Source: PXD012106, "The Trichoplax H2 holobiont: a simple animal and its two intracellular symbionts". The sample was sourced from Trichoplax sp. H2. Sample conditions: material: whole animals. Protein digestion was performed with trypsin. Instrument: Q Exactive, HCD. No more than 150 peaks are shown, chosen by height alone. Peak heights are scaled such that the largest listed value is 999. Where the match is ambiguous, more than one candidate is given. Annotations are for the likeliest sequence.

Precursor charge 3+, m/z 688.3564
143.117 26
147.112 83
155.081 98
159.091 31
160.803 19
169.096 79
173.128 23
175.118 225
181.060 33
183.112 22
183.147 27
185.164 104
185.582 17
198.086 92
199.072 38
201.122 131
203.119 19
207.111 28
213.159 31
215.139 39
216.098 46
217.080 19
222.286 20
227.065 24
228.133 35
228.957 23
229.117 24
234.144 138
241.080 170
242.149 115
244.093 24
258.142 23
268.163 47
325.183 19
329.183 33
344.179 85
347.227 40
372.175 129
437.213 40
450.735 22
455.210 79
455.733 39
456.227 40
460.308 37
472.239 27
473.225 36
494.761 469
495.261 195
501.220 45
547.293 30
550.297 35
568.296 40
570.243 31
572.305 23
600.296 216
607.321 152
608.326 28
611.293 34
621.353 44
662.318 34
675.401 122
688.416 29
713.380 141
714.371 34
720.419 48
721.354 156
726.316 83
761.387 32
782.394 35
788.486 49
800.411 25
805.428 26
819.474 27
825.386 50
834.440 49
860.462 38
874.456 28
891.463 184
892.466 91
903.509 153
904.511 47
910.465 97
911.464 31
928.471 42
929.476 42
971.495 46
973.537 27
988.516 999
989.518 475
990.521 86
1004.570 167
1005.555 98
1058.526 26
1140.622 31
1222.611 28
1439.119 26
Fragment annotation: y1 +R (175.118), y3 +FD (437.213), y4 +L (550.297), y5 +G (607.321), y6 +N (721.354), y7 +L (834.440), y8 +G (891.463), y9 +P (988.516), y9++ (494.761), y10++ +F (568.296), y11 +S (1222.611), b6 (600.296), b7 +L (713.380), b9 +QS (928.471), y9-NH3 (971.495), b9-H2O (910.465), b9-H2O++ (455.733), b9-NH3++ (456.227), a6 (572.305), internal PG (155.081), internal VL-CO (185.164), internal QS-H2O (198.086), internal VL (213.159), internal QS (216.098), internal LN (228.133), internal LQ (242.149), internal KE (258.142), internal PGL (268.163), internal AKE (329.183), internal KEDV (472.239), y9++ iso1 (495.261), y5 iso1 (608.326), y8 iso1 (892.466), b9-H2O iso1 (911.464), b9 iso1 (929.476), y9 iso1 (989.518), y9 iso2 (990.521)
Match: GAKEDVLQSFPGLNGLFDR (very high, 99%)
PTMs: none; Molecular formula: C92H143N25O29; Theoretical neutral mass: 2062.0484 Da; Mass error: -0.5 ppm; Share of listed intensity explained: 61%; Backbone bonds with an ion: 12 of 18; Protein: Uncharacterized protein (TRIADDRAFT_63110, B3RW74); Protein positions: 168-186; Measured neutral mass: 2062.047 Da; Residues whose order the peaks leave open: G1-V6, F17-D18